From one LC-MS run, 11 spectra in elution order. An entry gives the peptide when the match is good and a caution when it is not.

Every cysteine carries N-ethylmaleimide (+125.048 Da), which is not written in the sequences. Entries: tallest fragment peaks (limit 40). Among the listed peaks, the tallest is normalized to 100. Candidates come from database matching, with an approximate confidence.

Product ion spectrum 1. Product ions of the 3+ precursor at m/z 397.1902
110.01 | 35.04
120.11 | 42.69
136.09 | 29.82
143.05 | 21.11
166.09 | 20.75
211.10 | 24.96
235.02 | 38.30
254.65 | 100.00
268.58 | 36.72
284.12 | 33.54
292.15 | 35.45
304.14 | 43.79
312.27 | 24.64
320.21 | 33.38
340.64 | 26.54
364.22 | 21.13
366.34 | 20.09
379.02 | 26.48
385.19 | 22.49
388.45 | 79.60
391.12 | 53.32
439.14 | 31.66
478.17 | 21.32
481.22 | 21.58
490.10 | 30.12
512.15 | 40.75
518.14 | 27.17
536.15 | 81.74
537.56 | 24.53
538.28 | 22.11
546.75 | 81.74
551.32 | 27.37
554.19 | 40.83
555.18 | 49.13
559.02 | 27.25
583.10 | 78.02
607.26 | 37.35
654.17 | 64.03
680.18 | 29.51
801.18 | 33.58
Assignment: PHGPFAACHK (almost certain, 99%)
Precursor error: -0.9 ppm
Neutral mass: 1188.549 Da
Residues the ladder does not order: G3-P4, H9-K10
Fragment annotation: y2+ at 284.12, y2++ at 143.05, y3+ at 512.15, y4+ at 583.10, y5+ at 654.17, y6+ at 801.18, y8++ at 478.17, y9++ at 546.75, b2+ at 235.02, b5+ at 536.15, b5++ at 268.58, b6+ at 607.26, b6++ at 304.14, b5-H2O+ at 518.14, b3+ or y4++ at 292.15, precursor-H2O+++ at 391.12, H immonium at 110.01, F immonium at 120.11

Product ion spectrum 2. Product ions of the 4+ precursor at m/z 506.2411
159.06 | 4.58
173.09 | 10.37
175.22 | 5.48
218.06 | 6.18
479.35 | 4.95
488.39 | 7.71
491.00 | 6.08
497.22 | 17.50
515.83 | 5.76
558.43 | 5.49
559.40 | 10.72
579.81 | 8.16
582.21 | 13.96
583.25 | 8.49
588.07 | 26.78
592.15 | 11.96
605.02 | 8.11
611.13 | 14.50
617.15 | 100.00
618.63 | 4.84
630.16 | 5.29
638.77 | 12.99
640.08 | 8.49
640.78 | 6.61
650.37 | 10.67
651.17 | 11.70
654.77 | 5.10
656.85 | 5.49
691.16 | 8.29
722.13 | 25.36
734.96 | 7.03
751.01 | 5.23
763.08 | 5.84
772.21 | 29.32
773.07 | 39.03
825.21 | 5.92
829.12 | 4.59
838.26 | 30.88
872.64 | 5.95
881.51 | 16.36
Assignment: ATSSMTYDHHAQVSSSIAK isolated at M+1 (almost certain, 99%)
Neutral mass: 2020.935 Da (M+1 peak)
Residues the ladder does not order: A1-T2, D8-Q12, S14-I17, A18-K19
Fragment annotation: y2+ at 218.06, y6+ at 592.15, y7+ at 691.16, y12++ at 640.08, y13++ at 722.13, y14++ at 772.21, y15++ at 838.26, y16++ at 881.51, y16+++ at 588.07, y17+++ at 617.15, b2+ at 173.09, b12-H2O++ at 656.85

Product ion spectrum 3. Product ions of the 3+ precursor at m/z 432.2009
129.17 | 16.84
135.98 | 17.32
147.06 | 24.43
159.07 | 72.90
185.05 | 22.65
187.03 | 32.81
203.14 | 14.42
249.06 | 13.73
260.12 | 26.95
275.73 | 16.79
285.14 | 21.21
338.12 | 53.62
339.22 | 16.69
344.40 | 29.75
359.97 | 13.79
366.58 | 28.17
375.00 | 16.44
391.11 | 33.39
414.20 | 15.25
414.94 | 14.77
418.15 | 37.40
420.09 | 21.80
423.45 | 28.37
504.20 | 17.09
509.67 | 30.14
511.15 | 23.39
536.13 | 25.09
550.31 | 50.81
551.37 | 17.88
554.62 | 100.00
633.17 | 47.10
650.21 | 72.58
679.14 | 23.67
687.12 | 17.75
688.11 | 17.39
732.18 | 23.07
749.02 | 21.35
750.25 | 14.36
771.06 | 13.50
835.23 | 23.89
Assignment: DASSVFHPDYR isolated at M+1 (almost certain, 99%)
Neutral mass: 1293.581 Da (M+1 peak)
Residues the ladder does not order: D1-A2, S4-V5, P8-D9, Y10-R11
Fragment annotation: y2+ at 338.12, y4+ at 550.31, y4++ at 275.73, y5+ at 687.12, y5++ at 344.40, y6++ at 418.15, y8++ at 511.15, y9++ at 554.62, b2+ at 187.03, a2+ at 159.07, Y immonium at 135.98, y4+ isotope at 551.37

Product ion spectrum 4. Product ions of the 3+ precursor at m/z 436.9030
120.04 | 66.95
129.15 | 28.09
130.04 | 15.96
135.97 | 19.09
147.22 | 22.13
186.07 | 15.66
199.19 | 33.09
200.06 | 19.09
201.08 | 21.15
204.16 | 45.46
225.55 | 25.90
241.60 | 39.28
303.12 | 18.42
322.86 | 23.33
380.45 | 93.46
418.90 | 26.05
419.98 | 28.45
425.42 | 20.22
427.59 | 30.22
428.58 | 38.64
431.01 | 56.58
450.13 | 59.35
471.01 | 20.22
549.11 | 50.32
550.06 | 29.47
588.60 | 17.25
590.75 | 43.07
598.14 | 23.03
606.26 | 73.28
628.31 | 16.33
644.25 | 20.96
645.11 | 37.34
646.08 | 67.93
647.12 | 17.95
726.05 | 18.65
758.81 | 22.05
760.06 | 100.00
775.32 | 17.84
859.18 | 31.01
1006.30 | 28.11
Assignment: PIRDYDVFVGK (almost certain, 99%)
Precursor error: -0.2 ppm
Neutral mass: 1307.687 Da
Residues the ladder does not order: I2-D4, G10-K11
Fragment annotation: y2+ at 204.16, y3+ at 303.12, y4+ at 450.13, y4++ at 225.55, y5+ at 549.11, y10++ at 606.26, b4++ at 241.60, b5+ at 645.11, b5++ at 322.86, b6+ at 760.06, b6++ at 380.45, b7+ at 859.18, b8+ at 1006.30, y2-H2O+ at 186.07, precursor-H2O+++ at 431.01, F immonium at 120.04, Y immonium at 135.97

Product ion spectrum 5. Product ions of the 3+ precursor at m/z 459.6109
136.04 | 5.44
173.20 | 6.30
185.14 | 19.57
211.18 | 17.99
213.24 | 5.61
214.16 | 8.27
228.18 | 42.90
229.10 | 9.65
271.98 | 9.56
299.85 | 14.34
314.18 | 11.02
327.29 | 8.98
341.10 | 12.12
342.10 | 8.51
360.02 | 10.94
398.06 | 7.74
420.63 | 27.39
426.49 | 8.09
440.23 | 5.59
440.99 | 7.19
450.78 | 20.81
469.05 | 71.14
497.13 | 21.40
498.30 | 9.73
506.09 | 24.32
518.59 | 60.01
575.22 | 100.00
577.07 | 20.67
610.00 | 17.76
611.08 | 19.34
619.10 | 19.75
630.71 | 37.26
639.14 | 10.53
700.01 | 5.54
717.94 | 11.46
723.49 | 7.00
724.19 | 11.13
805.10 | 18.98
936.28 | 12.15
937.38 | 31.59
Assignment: VQLVGGVILHQGR isolated at M+1 (almost certain, 99%)
Neutral mass: 1375.811 Da (M+1 peak)
Residues the ladder does not order: G5-V7, I8-H10, Q11-R13
Fragment annotation: y3+ at 360.02, y9+ at 936.28, y9++ at 469.05, y10++ at 518.59, y11++ at 575.22, y12++ at 639.14, y12+++ at 426.49, b3+ at 341.10, b7++ at 327.29, y4+ or b5+ at 497.13

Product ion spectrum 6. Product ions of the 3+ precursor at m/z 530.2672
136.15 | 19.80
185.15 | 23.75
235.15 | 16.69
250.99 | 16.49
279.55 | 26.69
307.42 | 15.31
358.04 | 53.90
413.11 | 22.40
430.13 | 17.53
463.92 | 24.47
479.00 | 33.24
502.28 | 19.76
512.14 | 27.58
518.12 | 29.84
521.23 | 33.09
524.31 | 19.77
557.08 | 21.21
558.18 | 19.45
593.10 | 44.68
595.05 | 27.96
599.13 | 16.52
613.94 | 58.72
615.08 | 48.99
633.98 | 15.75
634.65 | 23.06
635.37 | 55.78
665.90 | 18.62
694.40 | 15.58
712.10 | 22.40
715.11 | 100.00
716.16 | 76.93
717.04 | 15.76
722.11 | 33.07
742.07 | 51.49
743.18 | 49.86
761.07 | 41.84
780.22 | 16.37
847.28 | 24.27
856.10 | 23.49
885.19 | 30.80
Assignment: EQSHMFITGPDVVK isolated at M+1 (about even, 55%) or something else (about even, 45%)
Neutral mass: 1587.780 Da (M+1 peak)
Fragment annotation: y5+ at 557.08, y7++ at 358.04, y12++ at 665.90, b5++ at 307.42, precursor-H2O+++ at 524.31

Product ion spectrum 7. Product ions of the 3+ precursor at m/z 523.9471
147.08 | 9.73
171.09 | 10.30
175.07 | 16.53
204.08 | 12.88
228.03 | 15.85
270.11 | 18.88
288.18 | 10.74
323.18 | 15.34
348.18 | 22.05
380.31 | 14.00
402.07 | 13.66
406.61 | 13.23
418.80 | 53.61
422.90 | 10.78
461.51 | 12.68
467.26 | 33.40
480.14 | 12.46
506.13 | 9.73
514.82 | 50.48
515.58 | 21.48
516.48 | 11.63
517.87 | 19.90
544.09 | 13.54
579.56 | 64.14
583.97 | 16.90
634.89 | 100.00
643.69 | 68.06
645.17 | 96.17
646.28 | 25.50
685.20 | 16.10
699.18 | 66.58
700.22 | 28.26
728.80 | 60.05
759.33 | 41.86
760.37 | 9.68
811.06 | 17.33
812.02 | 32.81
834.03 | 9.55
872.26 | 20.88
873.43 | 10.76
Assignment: LGIQAFQPHMIEGK isolated at M+1 (highly likely, 95%)
Neutral mass: 1568.819 Da (M+1 peak)
Residues the ladder does not order: F6-Q7, P8-E12
Fragment annotation: y1+ at 147.08, y2+ at 204.08, y7++ at 406.61, y9++ at 544.09, y10++ at 579.56, y11++ at 643.69, y12+++ at 467.26, y13++ at 728.80, b2+ at 171.09, precursor-H2O+++ at 517.87

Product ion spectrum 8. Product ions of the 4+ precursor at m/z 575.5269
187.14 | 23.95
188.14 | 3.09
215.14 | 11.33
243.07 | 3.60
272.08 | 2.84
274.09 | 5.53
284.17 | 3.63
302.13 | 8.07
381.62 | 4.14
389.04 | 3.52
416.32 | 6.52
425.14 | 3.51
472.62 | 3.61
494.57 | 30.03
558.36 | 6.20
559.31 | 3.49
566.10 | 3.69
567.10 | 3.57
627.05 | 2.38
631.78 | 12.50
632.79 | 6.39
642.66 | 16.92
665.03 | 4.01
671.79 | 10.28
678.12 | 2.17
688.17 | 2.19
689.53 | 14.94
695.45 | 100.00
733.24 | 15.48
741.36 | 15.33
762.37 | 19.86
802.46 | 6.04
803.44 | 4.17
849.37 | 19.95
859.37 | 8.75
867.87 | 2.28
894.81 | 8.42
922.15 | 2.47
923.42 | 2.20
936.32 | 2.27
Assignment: TLASHALCIFGDHQDVMSAR isolated at M+2 (almost certain, 99%)
Neutral mass: 2298.078 Da (M+2 peak)
Residues the ladder does not order: T1-L2, A3-S4, A6-L7, C8-I9, G11-D15, V16-R20
Fragment annotation: y10++ at 558.36, y11++ at 631.78, y13++ at 802.46, y15++ at 894.81, y16+++ at 642.66, y18+++ at 695.45, b2+ at 215.14, b15++ at 867.87, a2+ or b4++ at 187.14

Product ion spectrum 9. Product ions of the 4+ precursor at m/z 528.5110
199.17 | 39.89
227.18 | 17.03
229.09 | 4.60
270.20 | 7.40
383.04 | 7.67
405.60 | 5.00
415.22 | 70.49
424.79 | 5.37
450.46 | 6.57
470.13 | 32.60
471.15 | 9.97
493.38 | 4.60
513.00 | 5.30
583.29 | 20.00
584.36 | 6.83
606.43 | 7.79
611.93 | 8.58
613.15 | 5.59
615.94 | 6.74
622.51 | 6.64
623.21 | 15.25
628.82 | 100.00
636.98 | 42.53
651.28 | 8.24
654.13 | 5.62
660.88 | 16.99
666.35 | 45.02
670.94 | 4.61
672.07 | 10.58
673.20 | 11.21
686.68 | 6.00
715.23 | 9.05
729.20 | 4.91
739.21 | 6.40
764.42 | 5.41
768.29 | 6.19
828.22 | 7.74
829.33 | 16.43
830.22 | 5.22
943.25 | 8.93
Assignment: LLDEMHVPFEMNALSAHR isolated at M+1 (almost certain, 99%)
Neutral mass: 2110.015 Da (M+1 peak)
Residues the ladder does not order: D3-H6, P8-E10, N12-A13, A16-R18
Fragment annotation: y3+ at 383.04, y4+ at 470.13, y5+ at 583.29, y7+ at 768.29, y11++ at 636.98, y16+++ at 628.82, y17+++ at 666.35, b2+ at 227.18, b6+ at 739.21, b10++ at 606.43, b11++ at 672.07, b13++ at 764.42, a2+ at 199.17, y5+ isotope at 584.36

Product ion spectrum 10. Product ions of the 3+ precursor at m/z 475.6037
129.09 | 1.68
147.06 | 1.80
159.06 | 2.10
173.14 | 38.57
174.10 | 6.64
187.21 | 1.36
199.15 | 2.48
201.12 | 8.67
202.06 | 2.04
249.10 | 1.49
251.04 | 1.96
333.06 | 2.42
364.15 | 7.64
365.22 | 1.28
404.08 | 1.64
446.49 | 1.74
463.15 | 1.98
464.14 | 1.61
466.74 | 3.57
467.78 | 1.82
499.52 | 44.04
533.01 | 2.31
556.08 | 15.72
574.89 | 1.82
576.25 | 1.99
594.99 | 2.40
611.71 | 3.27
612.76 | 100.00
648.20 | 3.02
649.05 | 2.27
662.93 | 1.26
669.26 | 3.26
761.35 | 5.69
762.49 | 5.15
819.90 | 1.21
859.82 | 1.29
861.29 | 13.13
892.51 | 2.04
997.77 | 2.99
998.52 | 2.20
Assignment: SILLHVIDEAWK isolated at M+1 (almost certain, 99%)
Neutral mass: 1423.789 Da (M+1 peak)
Residues the ladder does not order: S1-I2, H5-V6, D8-A10, W11-K12
Fragment annotation: y2+ at 333.06, y5+ at 648.20, y6+ at 761.35, y8++ at 499.52, y9++ at 556.08, y10++ at 612.76, b2+ at 201.12, a2+ at 173.14, W immonium at 159.06

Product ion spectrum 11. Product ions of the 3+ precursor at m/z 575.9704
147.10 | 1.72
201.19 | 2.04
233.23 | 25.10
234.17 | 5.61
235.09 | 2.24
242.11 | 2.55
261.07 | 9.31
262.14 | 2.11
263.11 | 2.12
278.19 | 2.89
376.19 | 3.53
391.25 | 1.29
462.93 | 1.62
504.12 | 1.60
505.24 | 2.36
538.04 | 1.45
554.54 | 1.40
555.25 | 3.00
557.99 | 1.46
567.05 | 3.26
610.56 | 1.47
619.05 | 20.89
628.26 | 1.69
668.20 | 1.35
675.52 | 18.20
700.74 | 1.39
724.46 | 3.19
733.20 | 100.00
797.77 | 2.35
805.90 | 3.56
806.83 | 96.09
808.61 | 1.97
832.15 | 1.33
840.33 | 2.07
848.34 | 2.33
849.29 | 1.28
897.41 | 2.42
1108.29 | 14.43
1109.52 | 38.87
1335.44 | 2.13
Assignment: IFDIKPDYDLNIMK isolated at M+1 (almost certain, 98%)
Neutral mass: 1724.889 Da (M+1 peak)
Residues the ladder does not order: P6-L10, N11-I12
Fragment annotation: y1+ at 147.10, y2+ at 278.19, y4+ at 505.24, y9+ at 1108.29, y9++ at 555.25, y10++ at 619.05, y11++ at 675.52, y13++ at 806.83, b2+ at 261.07, b3+ at 376.19, a2+ at 233.23, y6+ or y12++ at 733.20

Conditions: Digestion: trypsin. The spectra come from Orbitrap Fusion Lumos, and fragmentation was by HCD. Fragment masses are of low resolution, good to about 0.5 m/z.